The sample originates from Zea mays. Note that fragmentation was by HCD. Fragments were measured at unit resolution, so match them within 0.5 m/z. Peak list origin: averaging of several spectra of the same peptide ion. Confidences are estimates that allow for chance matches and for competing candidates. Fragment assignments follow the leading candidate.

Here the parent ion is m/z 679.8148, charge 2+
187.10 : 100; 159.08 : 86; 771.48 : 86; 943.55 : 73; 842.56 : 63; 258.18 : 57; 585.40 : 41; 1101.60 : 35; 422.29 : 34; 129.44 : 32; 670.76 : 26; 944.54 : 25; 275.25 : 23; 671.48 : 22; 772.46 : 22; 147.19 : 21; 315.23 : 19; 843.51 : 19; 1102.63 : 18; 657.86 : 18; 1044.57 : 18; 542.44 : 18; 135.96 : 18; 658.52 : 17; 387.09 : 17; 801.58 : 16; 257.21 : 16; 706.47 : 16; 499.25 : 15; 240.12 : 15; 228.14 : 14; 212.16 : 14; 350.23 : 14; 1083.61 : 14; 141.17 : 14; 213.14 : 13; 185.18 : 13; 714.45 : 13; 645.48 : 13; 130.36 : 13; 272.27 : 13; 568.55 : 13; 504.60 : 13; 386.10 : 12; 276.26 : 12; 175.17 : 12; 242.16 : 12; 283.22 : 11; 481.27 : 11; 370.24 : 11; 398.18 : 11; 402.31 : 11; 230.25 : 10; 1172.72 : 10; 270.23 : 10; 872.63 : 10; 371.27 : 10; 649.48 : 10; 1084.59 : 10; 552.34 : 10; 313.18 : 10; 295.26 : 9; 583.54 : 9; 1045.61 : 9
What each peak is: y1 at 147.19, y2 at 275.25, y3 at 422.29, y4 at 585.40, y5 at 714.45, y6 at 771.48, y7 at 842.56, y8 at 943.55, y9 at 1044.57, y10 at 1101.60, y11 at 1172.72, b2 at 187.10, b3 at 258.18, b4 at 315.23, b8 at 645.48, y2-H2O at 257.21, y10-H2O at 1083.61, b3-H2O at 240.12, b5-H2O at 398.18, b6-H2O at 499.25, a2 at 159.08, a3 at 230.25, precursor-H2O^2+ at 670.76, y6 isotope at 772.46, y7 isotope at 843.51, y8 isotope at 944.54, y9 isotope at 1045.61, y10 isotope at 1102.63
Peptide call: DAAGTTAGEYFQK, 99%
Mods: none
Cleavages seen: 11 of 12